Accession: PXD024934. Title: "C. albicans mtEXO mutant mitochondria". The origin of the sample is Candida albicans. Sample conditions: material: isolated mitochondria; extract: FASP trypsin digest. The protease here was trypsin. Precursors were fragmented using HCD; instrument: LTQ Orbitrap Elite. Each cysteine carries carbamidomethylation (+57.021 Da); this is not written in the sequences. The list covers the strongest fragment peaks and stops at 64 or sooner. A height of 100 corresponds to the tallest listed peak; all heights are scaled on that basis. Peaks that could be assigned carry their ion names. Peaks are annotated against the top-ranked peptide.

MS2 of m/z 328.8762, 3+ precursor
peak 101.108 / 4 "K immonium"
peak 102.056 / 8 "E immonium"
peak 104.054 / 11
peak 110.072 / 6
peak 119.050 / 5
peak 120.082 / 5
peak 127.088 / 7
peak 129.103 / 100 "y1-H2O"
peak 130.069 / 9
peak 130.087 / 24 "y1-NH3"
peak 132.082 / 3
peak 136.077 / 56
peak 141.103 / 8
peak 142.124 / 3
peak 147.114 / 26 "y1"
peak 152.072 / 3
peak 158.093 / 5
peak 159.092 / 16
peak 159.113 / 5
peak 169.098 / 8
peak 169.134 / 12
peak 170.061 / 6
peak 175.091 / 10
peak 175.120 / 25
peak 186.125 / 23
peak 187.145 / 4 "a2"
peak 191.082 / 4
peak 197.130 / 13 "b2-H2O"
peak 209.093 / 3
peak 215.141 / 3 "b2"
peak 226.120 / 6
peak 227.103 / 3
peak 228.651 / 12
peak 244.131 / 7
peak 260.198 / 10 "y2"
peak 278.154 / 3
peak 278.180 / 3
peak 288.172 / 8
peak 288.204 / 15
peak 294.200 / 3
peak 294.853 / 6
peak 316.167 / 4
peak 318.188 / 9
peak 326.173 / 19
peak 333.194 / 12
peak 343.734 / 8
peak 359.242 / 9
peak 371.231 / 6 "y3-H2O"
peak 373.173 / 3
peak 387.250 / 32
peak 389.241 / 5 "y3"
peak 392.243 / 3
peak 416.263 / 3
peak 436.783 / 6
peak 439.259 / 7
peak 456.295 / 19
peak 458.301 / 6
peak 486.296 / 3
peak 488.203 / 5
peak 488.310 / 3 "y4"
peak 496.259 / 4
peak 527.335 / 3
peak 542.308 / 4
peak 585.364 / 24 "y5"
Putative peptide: ITGKPVELK
P(correct): 99%
Mods: none
Chemical formula: C45H81N11O13
Precursor mass error: +5.3 ppm
Intensity explained: 33%
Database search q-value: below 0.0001
From protein: Rab GDP dissociation inhibitor (GDI1, A0A1D8PFX8)
Location: 427-435
Protein's organism: Candida albicans